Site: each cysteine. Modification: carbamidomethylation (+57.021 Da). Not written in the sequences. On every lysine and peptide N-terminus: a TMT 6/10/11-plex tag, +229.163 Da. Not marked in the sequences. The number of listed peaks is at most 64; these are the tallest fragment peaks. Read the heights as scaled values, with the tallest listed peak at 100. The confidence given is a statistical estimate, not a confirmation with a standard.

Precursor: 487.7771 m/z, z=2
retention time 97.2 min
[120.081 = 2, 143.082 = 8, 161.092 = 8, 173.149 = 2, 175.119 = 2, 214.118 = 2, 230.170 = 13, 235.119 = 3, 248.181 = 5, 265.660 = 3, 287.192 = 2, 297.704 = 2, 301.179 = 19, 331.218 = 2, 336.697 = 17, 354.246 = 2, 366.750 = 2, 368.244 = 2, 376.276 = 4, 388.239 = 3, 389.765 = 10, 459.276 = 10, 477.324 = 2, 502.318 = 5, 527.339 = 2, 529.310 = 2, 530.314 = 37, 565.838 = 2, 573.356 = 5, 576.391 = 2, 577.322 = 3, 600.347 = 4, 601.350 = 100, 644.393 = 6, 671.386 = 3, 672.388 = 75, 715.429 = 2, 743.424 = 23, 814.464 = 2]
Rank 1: GTAAAAAAAA [0.99]
Mods: only the fixed ones
Elemental formula: C38[13C]4H72N11[15N]O14
Monoisotopic mass: 973.5395 Da
Precursor error: +0.1 ppm
Explained intensity: 75%
Cleavages seen: 8 of 9
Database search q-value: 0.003
Measured neutral mass: 973.540 Da
Interpreted peaks: 143.082 = y2-H2O+, 161.092 = y2+, 214.118 = y3-H2O+, 230.170 = tag ion, 287.192 = b1+, 388.239 = b2+, 459.276 = b3+, 502.318 = a4+, 530.314 = b4+, 573.356 = a5+, 601.350 = b5+, 644.393 = a6+, 672.388 = b6+, 715.429 = a7+, 743.424 = b7+, 814.464 = b8+

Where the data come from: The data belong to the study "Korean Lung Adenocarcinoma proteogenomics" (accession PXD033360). Origin (species): Homo sapiens. Experimental condition: material: lung tissue; clinical group: never-smoker lung adenocarcinoma without EGFR or ALK alteration; extract: tryptic peptides, high-pH reversed-phase fraction, global proteome; fraction: 23. Digestion of the proteins employed trypsin. Recorded with HCD fragmentation (instrument: Q Exactive).